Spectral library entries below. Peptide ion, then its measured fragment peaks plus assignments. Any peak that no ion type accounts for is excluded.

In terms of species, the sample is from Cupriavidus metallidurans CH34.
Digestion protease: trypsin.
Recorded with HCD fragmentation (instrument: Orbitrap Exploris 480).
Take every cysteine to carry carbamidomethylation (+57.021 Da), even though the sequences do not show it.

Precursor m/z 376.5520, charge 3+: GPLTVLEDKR
127.09 66 a2
155.08 42 b2
158.09 23 y1-NH3
175.12 100 y1
303.21 42 y2
330.69 14 y5^2
418.24 17 y3
430.75 8 y7^2
547.28 15 y4
660.37 51 y5
759.44 23 y6
How sure: confident, 99%

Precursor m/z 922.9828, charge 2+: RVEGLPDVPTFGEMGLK
171.11 3 int(GL)
181.10 3 int(PT-H2O)
189.07 3 int(MG)
199.11 3 int(PT)
260.20 12 y2
317.22 28 y3
334.14 3 int(FGE)
375.14 3 int(GEMG)
385.22 11 b3
403.20 4 int(PTFG)
442.24 3 b4
448.26 27 y4
527.33 10 a5
532.24 12 int(PTFGE)
538.30 3 b5-NH3
555.32 26 b5
577.30 5 y5
597.32 5 b11-H2O^2
634.32 15 y6
634.83 4 b12^2
663.28 3 int(PTFGEM)
699.36 3 b13^2
750.38 9 b7-NH3
767.40 100 b7
781.39 9 y7
838.48 4 a8
849.45 4 b8-NH3
866.47 69 b8
913.98 8 prec-H2O^2
914.47 12 prec-NH3^2
961.47 3 y9-H2O
979.49 38 y9
1036.57 4 a10
1046.57 6 b10-H2O
1047.55 3 b10-NH3
1064.57 16 b10
1078.56 18 y10
1183.64 9 a11
1211.64 10 b11
1268.66 9 b12
1290.64 14 y12
1369.71 10 a13
1397.71 30 b13
1460.73 4 y14
1500.75 10 a14
1528.75 10 b14
1557.78 4 a15
1585.77 21 b15
1670.86 11 a16
1698.86 11 b16
How sure: confident, 99%